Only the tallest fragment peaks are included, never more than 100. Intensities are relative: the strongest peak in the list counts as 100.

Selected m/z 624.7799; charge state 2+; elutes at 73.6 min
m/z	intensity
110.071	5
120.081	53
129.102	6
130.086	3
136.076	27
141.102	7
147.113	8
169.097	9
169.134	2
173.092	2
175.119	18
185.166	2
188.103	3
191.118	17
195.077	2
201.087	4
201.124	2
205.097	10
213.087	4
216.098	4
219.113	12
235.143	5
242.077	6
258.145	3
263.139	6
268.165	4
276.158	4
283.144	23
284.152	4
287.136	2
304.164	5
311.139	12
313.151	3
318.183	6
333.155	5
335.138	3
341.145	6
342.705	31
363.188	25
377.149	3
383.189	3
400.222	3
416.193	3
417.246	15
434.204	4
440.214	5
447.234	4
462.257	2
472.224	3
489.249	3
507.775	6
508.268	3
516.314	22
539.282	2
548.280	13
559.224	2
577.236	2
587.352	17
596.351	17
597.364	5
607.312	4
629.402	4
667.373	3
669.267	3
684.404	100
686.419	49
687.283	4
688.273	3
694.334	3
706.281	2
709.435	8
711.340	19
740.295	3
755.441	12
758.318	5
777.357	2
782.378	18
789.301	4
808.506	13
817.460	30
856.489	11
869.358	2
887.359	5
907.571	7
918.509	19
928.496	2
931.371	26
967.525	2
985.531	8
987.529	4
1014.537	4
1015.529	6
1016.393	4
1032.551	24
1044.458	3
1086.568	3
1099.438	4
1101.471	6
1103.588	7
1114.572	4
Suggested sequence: FGLC[Methylthio]AYTSQGR [confident]
PTMs: methylthio (MMTS) blocking on C4; Molecular formula: C53H81N15O16S2; Error: +2.0 ppm; Share of listed intensity explained: 22%; Bonds covered: 8 of 10; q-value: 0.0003; Observed mass: 1247.545 Da
What each peak is: Imm-F at 120.081; Imm-Y at 136.076; y1 at 175.119; b2 at 205.097; b3 at 318.183; y4 at 447.234; y5 at 548.280; y6 at 711.340; y7 at 782.378; y8 at 931.371; y9 at 1044.458; y10 at 1101.471

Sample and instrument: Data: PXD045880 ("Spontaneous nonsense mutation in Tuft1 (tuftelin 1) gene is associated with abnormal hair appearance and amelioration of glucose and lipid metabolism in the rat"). Sampled organism(s): Rattus norvegicus. The sample: strain: BXH6 recombinant inbred; material: liver; genotype: Tuft1 nonsense mutant. Proteins were proteolysed with trypsin. MS/MS on Orbitrap Exploris 480, fragmentation by HCD.